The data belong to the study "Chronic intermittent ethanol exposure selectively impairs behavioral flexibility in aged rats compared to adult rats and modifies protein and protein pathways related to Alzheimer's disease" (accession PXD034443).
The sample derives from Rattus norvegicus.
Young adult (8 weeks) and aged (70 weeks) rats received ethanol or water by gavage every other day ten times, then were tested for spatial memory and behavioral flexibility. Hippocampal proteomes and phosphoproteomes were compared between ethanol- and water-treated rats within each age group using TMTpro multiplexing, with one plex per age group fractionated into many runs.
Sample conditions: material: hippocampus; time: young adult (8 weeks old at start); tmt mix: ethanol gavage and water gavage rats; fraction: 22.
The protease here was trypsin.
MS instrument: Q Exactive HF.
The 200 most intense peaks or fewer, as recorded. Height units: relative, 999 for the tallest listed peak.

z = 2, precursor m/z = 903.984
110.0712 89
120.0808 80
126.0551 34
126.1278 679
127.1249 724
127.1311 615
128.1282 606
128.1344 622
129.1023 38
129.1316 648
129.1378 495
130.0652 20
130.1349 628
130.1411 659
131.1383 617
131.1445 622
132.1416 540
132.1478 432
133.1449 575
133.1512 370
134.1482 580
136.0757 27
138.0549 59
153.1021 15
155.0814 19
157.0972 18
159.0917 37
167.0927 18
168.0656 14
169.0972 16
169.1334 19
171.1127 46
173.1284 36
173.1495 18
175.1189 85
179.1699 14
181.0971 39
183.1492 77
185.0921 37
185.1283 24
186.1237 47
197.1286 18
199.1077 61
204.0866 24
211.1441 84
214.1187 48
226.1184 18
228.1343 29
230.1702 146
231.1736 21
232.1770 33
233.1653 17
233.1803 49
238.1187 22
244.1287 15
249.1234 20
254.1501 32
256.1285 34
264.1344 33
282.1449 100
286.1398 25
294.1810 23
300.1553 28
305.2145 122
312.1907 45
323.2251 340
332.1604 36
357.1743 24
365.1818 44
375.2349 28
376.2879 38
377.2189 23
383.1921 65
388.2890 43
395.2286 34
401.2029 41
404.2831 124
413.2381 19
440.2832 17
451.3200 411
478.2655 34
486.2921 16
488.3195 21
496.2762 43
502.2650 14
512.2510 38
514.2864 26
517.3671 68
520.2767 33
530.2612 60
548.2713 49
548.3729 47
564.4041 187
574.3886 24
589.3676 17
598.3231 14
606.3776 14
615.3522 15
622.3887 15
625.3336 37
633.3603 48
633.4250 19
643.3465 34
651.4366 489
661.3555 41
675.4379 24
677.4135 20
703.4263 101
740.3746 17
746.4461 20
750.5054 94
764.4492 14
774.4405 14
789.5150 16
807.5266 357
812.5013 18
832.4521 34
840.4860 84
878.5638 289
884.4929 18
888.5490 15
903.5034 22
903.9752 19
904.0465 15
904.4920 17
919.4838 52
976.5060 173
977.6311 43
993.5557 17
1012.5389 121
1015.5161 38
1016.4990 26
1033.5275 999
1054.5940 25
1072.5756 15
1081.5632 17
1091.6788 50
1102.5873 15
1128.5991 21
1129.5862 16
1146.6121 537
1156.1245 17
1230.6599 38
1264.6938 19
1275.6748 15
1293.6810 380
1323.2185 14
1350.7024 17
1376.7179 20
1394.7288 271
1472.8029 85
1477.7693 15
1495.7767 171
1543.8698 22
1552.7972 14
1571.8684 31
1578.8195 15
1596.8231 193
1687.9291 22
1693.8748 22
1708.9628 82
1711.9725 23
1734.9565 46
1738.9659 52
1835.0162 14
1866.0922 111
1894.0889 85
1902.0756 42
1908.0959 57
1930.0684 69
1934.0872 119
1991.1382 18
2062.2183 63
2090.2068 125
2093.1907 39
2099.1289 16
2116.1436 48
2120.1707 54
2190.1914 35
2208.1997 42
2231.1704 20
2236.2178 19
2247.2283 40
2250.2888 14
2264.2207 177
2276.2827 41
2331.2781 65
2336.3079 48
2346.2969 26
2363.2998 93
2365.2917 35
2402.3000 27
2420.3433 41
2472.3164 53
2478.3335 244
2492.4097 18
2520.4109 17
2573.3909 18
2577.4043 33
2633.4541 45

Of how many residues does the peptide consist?
17 residues.

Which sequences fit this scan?
LPTTTFIGGSENTLSLR, 99%

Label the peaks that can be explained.
* 175.1189 = y1
* 375.2349 = y3
* 488.3195 = y4
* 589.3676 = y5
* 832.4521 = y7
* 919.4838 = y8
* 976.5060 = y9
* 1033.5275 = y10
* 1146.6121 = y11
* 1293.6810 = y12
* 1394.7288 = y13
* 1495.7767 = y14
* 1596.8231 = y15
* 1693.8748 = y16
* 211.1441 = b2
* 312.1907 = b3
* 413.2381 = b4
* 514.2864 = b5
* 661.3555 = b6
* 774.4405 = b7
* 1015.5161 = y10-H2O
* 1016.4990 = y10-NH3
* 1128.5991 = y11-H2O
* 1129.5862 = y11-NH3
* 1275.6748 = y12-H2O
* 1376.7179 = y13-H2O
* 1477.7693 = y14-H2O
* 1578.8195 = y15-H2O
* 294.1810 = b3-H2O
* 395.2286 = b4-H2O
* 496.2762 = b5-H2O
* 643.3465 = b6-H2O
* 183.1492 = a2
* 486.2921 = a5
* 633.3603 = a6
* 746.4461 = a7
* 228.1343 = internal IGG
* 282.1449 = internal PTT-H2O
* 300.1553 = internal PTT
* 401.2029 = internal PTTT
* 548.2713 = internal PTTTF
* 120.0808 = F immonium
* 126.1278 = tag reporter
* 127.1249 = tag reporter
* 127.1311 = tag reporter
* 128.1282 = tag reporter
* 128.1344 = tag reporter
* 129.1316 = tag reporter
* 129.1378 = tag reporter
* 130.1349 = tag reporter
* 130.1411 = tag reporter
* 131.1383 = tag reporter
* 131.1445 = tag reporter
* 132.1416 = tag reporter
* 132.1478 = tag reporter
* 133.1449 = tag reporter
* 133.1512 = tag reporter
* 134.1482 = tag reporter

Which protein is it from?
2-oxoglutarate dehydrogenase-like, mitochondrial (Ogdhl, D3ZQD3), residues 175 to 191.

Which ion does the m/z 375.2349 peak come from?
m/z 375.2349 corresponds to y3, i.e. the last 3 residues (SLR), charge 1+.